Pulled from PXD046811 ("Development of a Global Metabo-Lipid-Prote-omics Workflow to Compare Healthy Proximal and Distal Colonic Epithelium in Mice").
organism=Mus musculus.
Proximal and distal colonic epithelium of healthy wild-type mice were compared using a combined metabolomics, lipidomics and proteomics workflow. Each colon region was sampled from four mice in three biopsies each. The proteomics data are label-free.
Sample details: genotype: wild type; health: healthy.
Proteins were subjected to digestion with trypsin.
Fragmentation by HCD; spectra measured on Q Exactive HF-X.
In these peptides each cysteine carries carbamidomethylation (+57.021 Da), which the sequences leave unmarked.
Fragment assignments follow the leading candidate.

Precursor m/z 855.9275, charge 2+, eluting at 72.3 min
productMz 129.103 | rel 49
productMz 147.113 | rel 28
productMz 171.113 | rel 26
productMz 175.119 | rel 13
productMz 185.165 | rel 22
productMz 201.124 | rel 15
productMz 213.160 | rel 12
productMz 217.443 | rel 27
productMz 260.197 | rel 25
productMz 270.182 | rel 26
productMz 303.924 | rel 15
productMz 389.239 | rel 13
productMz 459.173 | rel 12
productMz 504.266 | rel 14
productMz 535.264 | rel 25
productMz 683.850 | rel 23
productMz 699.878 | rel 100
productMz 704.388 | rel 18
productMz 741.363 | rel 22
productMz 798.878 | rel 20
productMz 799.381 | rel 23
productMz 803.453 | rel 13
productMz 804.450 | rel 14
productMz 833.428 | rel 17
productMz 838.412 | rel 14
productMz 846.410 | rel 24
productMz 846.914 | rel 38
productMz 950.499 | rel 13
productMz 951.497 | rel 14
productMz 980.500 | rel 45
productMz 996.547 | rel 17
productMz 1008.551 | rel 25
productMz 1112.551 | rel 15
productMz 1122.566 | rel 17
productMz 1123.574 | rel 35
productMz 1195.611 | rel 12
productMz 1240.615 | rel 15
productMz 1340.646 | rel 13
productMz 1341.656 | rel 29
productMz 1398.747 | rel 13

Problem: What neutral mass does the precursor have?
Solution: It comes to 1709.840 Da, via (m/z − 1.00728) × 2.

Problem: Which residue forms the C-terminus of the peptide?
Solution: R = arginine.

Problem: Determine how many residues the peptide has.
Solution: It contains 15 residues.

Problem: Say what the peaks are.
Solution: {"b(2)": 171.113, "y(1)": 175.119, "y(4)": 535.264, "y(14)++": 799.381, "y(7)": 833.428, "p-H2O++": 846.914, "y(8)": 980.500, "y(10)": 1195.611}

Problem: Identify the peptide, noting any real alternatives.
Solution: LGTDESKFNAILCSR [99%]

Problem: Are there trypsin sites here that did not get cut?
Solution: After K7; 1 in total.